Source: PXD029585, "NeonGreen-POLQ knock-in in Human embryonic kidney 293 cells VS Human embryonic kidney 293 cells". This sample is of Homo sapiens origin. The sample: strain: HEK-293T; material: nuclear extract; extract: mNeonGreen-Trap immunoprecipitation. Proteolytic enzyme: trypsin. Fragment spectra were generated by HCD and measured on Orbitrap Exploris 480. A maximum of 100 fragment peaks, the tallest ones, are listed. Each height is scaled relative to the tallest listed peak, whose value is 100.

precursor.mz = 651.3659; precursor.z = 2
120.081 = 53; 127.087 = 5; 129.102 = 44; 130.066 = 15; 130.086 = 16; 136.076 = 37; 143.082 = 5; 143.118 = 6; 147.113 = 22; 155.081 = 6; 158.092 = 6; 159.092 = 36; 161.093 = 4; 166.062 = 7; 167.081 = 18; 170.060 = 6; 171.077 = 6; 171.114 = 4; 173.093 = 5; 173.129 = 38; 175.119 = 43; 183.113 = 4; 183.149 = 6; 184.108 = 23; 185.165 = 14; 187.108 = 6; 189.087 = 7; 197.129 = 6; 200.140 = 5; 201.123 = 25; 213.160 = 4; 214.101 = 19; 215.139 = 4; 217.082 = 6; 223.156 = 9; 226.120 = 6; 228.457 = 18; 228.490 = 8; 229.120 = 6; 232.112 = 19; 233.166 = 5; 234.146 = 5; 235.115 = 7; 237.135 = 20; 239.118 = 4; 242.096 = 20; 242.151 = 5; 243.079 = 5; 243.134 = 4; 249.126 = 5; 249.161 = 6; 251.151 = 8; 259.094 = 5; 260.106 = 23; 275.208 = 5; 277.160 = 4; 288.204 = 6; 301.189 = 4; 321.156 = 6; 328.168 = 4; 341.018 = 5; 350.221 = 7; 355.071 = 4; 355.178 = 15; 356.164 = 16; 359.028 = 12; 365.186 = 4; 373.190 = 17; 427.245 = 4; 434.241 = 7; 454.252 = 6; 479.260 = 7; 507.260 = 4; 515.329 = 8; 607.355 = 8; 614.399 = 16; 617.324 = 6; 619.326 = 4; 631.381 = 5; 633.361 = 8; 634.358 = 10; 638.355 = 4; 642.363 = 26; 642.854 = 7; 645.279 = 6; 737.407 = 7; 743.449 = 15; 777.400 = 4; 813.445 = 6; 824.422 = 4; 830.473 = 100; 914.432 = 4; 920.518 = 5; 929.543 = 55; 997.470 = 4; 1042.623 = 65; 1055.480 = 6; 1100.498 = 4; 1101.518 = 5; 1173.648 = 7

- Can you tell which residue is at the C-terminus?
  R = arginine.

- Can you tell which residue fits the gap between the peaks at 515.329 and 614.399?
  The spacing of 99.070 matches valine (V), whose residue mass is 99.068.

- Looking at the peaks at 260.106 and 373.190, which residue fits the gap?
  That is a gap of 113.084, so it matches leucine or isoleucine (L/I) (residue mass 113.084).

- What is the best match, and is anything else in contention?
  QMLVSEVNLLR [very strong, 99%]

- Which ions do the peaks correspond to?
  830.473 y7, 1042.623 y9, 929.543 y8, 175.119 y1, 642.363 precursor-H2O(2+), 260.106 b2, 242.096 b2-H2O, 232.112 a2, 373.190 b3, 356.164 b3-NH3, 614.399 y5, 355.178 b3-H2O, 743.449 y6, 515.329 y4, 642.854 precursor-NH3(2+), 158.092 y1-NH3, 288.204 y2, 813.445 y7-NH3, 454.252 b4-H2O, 243.079 b2-NH3